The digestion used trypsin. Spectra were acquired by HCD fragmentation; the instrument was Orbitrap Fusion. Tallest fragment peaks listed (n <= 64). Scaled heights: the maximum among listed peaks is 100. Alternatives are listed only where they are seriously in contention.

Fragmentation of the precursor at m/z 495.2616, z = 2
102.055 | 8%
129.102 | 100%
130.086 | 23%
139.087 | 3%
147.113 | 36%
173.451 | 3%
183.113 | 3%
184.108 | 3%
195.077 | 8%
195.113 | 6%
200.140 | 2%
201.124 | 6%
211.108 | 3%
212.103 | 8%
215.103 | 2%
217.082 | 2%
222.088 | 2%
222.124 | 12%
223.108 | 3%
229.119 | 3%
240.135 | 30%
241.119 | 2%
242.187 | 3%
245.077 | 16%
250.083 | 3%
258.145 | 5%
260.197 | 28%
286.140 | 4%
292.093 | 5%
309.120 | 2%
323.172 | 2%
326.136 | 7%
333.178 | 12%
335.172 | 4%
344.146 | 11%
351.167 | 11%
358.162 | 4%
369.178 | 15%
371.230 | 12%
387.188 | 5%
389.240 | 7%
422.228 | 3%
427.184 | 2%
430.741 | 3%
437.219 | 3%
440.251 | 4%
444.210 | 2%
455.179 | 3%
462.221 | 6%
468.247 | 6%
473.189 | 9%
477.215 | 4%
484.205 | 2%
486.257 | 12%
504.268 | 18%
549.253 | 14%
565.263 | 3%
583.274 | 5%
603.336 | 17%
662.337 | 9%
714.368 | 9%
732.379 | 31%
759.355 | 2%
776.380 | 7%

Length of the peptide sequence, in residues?
8 residues long.

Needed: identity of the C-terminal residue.
Lysine, symbol K.

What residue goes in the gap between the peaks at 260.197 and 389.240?
Gap of 129.043 observed, consistent with residue mass 129.043 for glutamate (E).

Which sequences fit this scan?
EKEVDELK
Match confidence: 99%
Runners-up: n/a

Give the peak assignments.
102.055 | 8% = a1+
129.102 | 100% = y1-H2O+
130.086 | 23% = y1-NH3+
139.087 | 3% = ?
147.113 | 36% = y1+
173.451 | 3% = ?
183.113 | 3% = ?
184.108 | 3% = ?
195.077 | 8% = ?
195.113 | 6% = ?
200.140 | 2% = ?
201.124 | 6% = int. EV-CO
211.108 | 3% = int. EV-H2O
212.103 | 8% = ?
215.103 | 2% = int. VD
217.082 | 2% = int. DE-CO
222.088 | 2% = ?
222.124 | 12% = ?
223.108 | 3% = ?
229.119 | 3% = int. EV
240.135 | 30% = b2-H2O+
241.119 | 2% = b2-NH3+
242.187 | 3% = y2-H2O+
245.077 | 16% = int. DE
250.083 | 3% = ?
258.145 | 5% = b2+
260.197 | 28% = y2+
286.140 | 4% = ?
292.093 | 5% = ?
309.120 | 2% = ?
323.172 | 2% = ?
326.136 | 7% = int. EVD-H2O
333.178 | 12% = ?
335.172 | 4% = ?
344.146 | 11% = int. EVD
351.167 | 11% = ?
358.162 | 4% = int. DEL
369.178 | 15% = b3-H2O+
371.230 | 12% = y3-H2O+
387.188 | 5% = b3+
389.240 | 7% = y3+
422.228 | 3% = y7-NH3++
427.184 | 2% = ?
430.741 | 3% = y7++
437.219 | 3% = ?
440.251 | 4% = ?
444.210 | 2% = ?
455.179 | 3% = ?
462.221 | 6% = ?
468.247 | 6% = b4-H2O+
473.189 | 9% = int. EVDE
477.215 | 4% = ?
484.205 | 2% = ?
486.257 | 12% = b4+
504.268 | 18% = y4+
549.253 | 14% = ?
565.263 | 3% = ?
583.274 | 5% = b5-H2O+
603.336 | 17% = y5+
662.337 | 9% = ?
714.368 | 9% = y6-H2O+
732.379 | 31% = y6+
759.355 | 2% = ?
776.380 | 7% = ?
Further peaks fit a co-eluting peptide: NPNLSEGEK, 2+, precursor 494.24. Ions: b2+ at 212.103 | y3+ at 333.178 | y4+ at 462.221 | y5+ at 549.253 | y6+ at 662.337 | y7+ at 776.380